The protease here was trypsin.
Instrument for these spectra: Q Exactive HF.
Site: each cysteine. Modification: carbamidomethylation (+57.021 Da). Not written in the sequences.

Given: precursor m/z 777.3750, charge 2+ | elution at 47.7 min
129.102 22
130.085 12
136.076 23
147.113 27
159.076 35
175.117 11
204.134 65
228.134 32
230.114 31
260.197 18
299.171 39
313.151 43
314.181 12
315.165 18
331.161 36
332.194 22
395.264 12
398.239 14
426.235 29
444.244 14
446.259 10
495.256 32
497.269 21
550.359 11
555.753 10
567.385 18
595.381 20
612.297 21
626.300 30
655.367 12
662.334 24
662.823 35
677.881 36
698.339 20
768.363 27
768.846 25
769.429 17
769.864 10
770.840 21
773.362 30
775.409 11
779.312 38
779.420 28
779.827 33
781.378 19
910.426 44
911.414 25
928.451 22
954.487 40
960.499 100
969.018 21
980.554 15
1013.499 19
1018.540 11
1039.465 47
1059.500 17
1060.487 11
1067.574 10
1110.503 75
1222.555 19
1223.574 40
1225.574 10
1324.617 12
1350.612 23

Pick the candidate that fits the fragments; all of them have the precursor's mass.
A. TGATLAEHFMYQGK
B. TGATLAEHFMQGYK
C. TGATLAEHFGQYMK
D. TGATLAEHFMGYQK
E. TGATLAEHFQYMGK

TGATLAEHFMYQGK, labeled A.

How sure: secure
Assignments:
1110.503 y9
204.134 y2
1039.465 y8
910.426 y7
313.151 b4-H2O
331.161 b4
159.076 b2
662.823 y11++
495.256 y4
230.114 b3
626.300 y5
773.362 y6
426.235 b5-H2O
147.113 y1
768.363 p-H2O++
136.076 imm(Y)
1350.612 b12
129.102 y1-H2O
332.194 y3
928.451 b9
497.269 b6-H2O
612.297 y10++
698.339 y12++
1222.555 b11
781.378 b8
315.165 y3-NH3
1059.500 b10
444.244 b5
130.085 y1-NH3
314.181 y3-H2O
555.753 y9++